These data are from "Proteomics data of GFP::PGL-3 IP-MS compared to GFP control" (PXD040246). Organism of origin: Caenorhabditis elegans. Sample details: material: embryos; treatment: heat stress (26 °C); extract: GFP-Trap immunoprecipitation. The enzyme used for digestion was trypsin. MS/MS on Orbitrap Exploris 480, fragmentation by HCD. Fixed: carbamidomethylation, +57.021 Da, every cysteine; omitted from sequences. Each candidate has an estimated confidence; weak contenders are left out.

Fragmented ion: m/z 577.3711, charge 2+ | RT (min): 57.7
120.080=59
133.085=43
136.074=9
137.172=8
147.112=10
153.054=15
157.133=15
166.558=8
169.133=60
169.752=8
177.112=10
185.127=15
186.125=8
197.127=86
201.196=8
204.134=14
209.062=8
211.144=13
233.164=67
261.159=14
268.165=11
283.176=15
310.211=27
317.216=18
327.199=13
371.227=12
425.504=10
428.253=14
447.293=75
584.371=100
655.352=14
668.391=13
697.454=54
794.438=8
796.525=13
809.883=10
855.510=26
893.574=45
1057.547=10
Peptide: FLPVIPAVIGK [confident]
Modifications: none
Precursor mass error: +0.5 ppm
Bonds covered: 7 of 10
Source protein: BLOC-1-related complex subunit 5 (sam-4, O01902)
Species: Caenorhabditis elegans
Measured neutral mass: 1152.728 Da
Order taken from the database: F1-L2, P6-V8
Ion assignments: 147.11 [y1], 204.13 [y2], 317.22 [y3], 584.37 [y6], 697.45 [y7], 796.53 [y8], 893.57 [y9], 447.29 [y9^2], 261.16 [b2], 233.16 [a2], 169.13 [internal-PV-CO], 197.13 [internal-PV], 211.14 [internal-LP], 268.17 [internal-PAV], 310.21 [internal-LPV], 120.08 [immonium F]